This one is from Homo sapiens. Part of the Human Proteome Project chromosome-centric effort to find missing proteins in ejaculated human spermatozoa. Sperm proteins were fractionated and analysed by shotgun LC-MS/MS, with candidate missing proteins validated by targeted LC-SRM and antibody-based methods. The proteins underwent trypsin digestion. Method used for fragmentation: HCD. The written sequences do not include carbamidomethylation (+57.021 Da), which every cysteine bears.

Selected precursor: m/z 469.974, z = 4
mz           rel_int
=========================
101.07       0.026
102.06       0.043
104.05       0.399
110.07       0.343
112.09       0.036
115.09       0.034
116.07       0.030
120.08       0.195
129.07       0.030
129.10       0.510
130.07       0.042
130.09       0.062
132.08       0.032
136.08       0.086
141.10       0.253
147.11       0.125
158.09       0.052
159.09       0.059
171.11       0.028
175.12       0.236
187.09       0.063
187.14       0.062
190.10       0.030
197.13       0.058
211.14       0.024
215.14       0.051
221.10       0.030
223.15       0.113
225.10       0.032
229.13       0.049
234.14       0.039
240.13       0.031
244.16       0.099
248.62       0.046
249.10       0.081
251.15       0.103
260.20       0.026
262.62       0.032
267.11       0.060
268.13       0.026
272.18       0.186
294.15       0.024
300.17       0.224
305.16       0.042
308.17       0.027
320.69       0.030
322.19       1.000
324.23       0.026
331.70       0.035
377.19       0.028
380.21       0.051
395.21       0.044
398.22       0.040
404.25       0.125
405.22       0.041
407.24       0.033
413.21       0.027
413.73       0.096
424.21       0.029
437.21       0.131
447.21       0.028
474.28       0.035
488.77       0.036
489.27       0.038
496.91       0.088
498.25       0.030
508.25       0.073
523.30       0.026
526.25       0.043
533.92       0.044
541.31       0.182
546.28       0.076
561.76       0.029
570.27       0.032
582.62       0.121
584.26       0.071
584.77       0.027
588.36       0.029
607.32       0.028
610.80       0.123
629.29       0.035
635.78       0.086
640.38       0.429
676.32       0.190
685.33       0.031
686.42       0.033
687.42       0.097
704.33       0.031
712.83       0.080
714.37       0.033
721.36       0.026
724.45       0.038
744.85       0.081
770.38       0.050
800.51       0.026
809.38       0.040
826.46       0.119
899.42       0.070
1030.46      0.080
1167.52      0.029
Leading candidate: MKEHMEDRVNVADFR [99%]
Modified residues: none | Bonds covered: 13 of 14 | From protein: Cilia- and flagella-associated protein 206 (CFAP206, Q8IYR0)
Peak annotations:
imm(E) 102.06
imm(M) 104.05
imm(H) 110.07
imm(R-NH3) 112.09
imm(F) 120.08
y1-NH3 158.09
int VA 171.11
y1 175.12
int EH-H2O 249.10
int EH 267.11
y2-NH3 305.16
y2 322.19
int KEH-H2O 377.19
int KEH 395.21
y3 437.21
y8++ 488.77
y8++ isotope 489.27
y12+++ 496.91
a4 498.25
y4 508.25
b4 526.25
y9++ 546.28
y14+++ 582.62
y5 607.32
y10++ 610.80
b10++ 635.78
y11++ 676.32
b11++ 685.33
y6-NH3 704.33
y6 721.36
y12++ 744.85
y13++ 809.38
Looks chimeric with: LWVHGLSK/2 at m/z 470.27, with y1 147.11, y2 234.14, b2 300.17, y4 404.25, y5 541.31, y6 640.38, y7 826.46